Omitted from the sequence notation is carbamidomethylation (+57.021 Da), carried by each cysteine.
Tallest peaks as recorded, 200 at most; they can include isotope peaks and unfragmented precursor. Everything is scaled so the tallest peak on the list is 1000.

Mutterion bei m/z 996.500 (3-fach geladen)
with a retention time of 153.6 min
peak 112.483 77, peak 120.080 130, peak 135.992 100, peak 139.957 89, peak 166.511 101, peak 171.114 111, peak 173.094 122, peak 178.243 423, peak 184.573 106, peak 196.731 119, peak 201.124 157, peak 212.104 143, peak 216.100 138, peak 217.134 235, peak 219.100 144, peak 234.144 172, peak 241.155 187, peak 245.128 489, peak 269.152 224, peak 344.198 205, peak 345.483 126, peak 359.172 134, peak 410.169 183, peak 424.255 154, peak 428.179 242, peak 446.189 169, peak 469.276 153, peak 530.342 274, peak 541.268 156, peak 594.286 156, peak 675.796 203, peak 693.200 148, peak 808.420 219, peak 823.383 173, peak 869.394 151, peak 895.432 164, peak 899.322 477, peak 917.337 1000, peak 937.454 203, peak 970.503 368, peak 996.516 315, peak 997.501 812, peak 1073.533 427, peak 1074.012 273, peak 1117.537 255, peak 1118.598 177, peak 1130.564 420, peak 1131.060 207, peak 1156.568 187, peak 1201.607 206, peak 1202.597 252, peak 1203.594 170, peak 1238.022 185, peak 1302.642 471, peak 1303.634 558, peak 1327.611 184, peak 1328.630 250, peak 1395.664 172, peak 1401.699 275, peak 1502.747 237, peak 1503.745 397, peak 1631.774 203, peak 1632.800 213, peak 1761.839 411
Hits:
1. GTATDIAVLNASIEETVTEYTYDNLRK | 90%
Modified residues: none; Calculated mass: 2986.4771 Da; Intensity explained: 27%; Bond coverage: 10 of 26; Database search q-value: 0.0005; Taxon: Caenorhabditis elegans
Fragment assignments: 212.104: b3-H2O, 428.179: b5-H2O, 446.189: b5, 530.342: y4, 541.268: b6-H2O, 808.420: y6, 937.454: y15(2+), 1073.533: y18(2+), 1201.607: y9, 1302.642: y10, 1303.634: y10 M+1, 1401.699: y11, 1502.747: y12, 1503.745: y12 M+1, 1631.774: y13

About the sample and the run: The sample originates from Caenorhabditis elegans. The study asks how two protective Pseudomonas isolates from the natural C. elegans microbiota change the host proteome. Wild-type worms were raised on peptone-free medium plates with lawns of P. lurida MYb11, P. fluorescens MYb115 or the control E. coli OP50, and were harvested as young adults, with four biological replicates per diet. Conditions of this sample: material: whole body; genotype: wild type; treatment: Escherichia coli OP50 (control); time: 12 h post L4 (young adult); medium: peptone-free medium plates. The protein sample was treated with trypsin for digestion. For these measurements the instrument was Orbitrap Fusion Lumos and fragmentation was done by HCD.